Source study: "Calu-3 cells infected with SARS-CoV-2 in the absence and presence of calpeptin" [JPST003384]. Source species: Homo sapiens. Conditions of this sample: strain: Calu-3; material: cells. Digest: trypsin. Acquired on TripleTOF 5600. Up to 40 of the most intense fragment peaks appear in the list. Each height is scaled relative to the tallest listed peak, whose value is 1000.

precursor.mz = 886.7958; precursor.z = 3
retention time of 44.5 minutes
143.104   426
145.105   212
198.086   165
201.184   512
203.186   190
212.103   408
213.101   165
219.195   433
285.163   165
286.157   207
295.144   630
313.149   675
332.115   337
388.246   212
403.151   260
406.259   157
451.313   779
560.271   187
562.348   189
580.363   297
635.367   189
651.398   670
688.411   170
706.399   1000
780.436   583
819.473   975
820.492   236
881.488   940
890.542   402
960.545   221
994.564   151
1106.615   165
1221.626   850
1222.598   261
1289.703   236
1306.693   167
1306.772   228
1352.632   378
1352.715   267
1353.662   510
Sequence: [+304.2054]-TQTAIASEDMPNTLTEAEK[+304.2054]
How sure: very high
Other contenders: none
Modifications: an iTRAQ 8-plex tag on the N-terminus and an iTRAQ 8-plex tag on K19
Calculated monoisotopic mass: 2657.3679 Da
Cleavages seen: 14 of 18
Protein: Spectrin beta chain, non-erythrocytic 1 (SPTBN1, Q01082)
Protein positions: 1081-1099
Observed mass: 2657.366 Da
Annotated peaks: internal-PN (212.103); internal-PNT (313.149); b(1) (406.259); y(1) (451.313); y(2)-18 (562.348); y(2) (580.363); b(3) (635.367); y(3) (651.398); b(4) (706.399); y(4) (780.436); b(5) (819.473); y(5) (881.488); b(6) (890.542); b(7)-17 (960.545); y(6) (994.564); b(8) (1106.615); b(9) (1221.626); y(9)-17 (1289.703); y(9) (1306.693)